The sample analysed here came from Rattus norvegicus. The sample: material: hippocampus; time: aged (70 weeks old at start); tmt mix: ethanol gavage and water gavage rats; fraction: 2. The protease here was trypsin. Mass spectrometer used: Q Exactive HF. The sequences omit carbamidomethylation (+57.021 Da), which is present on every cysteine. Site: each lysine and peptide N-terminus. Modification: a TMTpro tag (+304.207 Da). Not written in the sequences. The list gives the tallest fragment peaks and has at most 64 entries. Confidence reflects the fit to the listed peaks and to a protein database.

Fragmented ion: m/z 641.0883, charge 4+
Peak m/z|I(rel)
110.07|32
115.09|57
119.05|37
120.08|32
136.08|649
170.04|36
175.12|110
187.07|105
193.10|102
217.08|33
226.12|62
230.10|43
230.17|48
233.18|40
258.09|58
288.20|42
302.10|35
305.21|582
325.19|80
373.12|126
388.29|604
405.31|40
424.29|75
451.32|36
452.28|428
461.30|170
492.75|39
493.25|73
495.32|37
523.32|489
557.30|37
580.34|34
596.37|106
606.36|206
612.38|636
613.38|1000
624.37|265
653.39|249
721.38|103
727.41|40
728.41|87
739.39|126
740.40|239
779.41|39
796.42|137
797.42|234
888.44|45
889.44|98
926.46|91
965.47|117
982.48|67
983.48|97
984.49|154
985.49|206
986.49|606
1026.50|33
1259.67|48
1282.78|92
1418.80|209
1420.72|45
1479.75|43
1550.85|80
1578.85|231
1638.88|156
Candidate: FATDGEGYKPCDPQVIR (0.99)
Modifications: only the fixed ones
Cleavages seen: 11 of 16
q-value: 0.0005
Protein match: Spectrin beta chain (Sptbn1, A6JQC5)
Residues: 594-610
Taxon: Rattus norvegicus
Peak identities:
120.08 → F immonium
136.08 → Y immonium
175.12 → y1
288.20 → y2
302.10 → int DGE
305.21 → intact tag
325.19 → int PQV
373.12 → int PCD
424.29 → a1
452.28 → b1
492.75 → y8++
495.32 → a2
523.32 → b2
596.37 → a3
606.36 → b3-H2O
612.38 → y5
624.37 → b3
653.39 → int GYK
721.38 → b4-H2O
727.41 → y6
739.39 → b4
796.42 → b5
982.48 → b7
984.49 → y8